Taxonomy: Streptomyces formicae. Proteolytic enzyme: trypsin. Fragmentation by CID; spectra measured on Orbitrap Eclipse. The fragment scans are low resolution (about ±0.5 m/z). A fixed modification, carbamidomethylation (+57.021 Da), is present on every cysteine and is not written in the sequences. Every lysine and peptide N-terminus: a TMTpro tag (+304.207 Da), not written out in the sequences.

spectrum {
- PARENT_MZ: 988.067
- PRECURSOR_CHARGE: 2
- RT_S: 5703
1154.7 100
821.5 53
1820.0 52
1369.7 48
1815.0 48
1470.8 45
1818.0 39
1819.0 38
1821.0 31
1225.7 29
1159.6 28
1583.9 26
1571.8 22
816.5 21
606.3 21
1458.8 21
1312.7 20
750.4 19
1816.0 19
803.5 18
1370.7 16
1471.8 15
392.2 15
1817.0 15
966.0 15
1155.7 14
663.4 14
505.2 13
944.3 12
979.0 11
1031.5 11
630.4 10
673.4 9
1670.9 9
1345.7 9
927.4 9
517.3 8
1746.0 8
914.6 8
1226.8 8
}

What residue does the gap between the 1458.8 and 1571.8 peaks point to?
The separation is 113.0, consistent with leucine or isoleucine (L/I) at residue mass 113.1.

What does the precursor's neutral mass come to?
Multiplying (m/z − 1.00728) by 2 gives a neutral mass of 1974.119 Da.

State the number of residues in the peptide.
15 residues in total.

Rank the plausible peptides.
SLTGSAPLQWLITQR (confident, 99%)

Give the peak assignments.
1154.7: y9, 821.5: b6, 1369.7: y12, 1470.8: y13, 1225.7: y10, 1159.6: b9, 1583.9: y14, 1571.8: b12, 816.5: y6, 606.3: b3, 1458.8: b11, 1312.7: y11, 750.4: b5, 803.5: b6-H2O, 1370.7: y12 isotope, 1471.8: y13 isotope, 392.2: b1, 1155.7: y9 isotope, 663.4: b4, 505.2: b2, 979.0: prec-H2O 2+, 1031.5: b8, 630.4: y5, 1345.7: b10, 927.4: y7-NH3, 517.3: y4, 1226.8: y10 isotope

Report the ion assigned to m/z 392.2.
The ion at m/z 392.2 is b1, corresponding to the first residue (S), charge 1+.